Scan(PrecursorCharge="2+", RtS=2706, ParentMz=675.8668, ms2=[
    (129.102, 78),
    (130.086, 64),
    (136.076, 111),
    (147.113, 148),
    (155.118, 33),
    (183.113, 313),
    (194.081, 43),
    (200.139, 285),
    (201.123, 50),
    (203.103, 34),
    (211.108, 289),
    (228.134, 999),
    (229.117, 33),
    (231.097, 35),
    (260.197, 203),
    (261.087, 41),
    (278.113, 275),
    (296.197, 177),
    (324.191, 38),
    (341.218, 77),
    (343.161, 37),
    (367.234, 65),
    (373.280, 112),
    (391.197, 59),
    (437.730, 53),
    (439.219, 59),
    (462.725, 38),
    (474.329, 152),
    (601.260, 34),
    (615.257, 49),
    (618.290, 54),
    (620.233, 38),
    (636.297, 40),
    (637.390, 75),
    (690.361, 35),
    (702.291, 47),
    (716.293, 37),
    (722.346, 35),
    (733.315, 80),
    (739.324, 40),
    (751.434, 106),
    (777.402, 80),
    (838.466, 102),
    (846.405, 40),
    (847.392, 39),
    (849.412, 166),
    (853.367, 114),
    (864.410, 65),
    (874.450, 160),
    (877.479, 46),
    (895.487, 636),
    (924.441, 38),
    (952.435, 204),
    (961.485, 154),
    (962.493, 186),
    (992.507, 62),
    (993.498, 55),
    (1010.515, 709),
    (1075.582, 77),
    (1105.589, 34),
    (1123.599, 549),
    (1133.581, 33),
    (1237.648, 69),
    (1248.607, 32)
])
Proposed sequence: LNLDGSNYTLLK
Reliability: 99%
Error: -0.0 ppm
Matched intensity: 66%
Bond coverage: 11 of 11
From protein: Prolow-density lipoprotein receptor-related protein 1 (LRP1, Q07954)
Organism: Homo sapiens
Peak identities: 228.134: b(2), 1010.515: y(9), 895.487: y(8), 1123.599: y(10), 211.108: b(2)-NH3, 200.139: a(2), 278.113: internal NY, 260.197: y(2), 474.329: y(4), 147.113: y(1), 373.280: y(3), 136.076: imm. Y, 751.434: y(6), 838.466: y(7), 129.102: y(1)-H2O, 341.218: b(3), 637.390: y(5), 1237.648: y(11), 130.086: y(1)-NH3, 992.507: y(9)-H2O, 439.219: b(4)-NH3, 201.123: internal LD-CO, 877.479: y(8)-H2O, 324.191: b(3)-NH3, 343.161: internal NLD, 1105.589: y(10)-H2O, 229.117: internal LD
Further peaks fit a co-eluting peptide: TEEIHENVISPSDLSDIK/3 at m/z 676.00, with 231.097: b(2), 739.324: b(6), 777.402: y(7), 853.367: b(7), 874.450: y(8), 952.435: b(8), 961.485: y(9)

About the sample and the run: The sample derives from Homo sapiens. Proteolytic enzyme: trypsin. Fragmentation: HCD.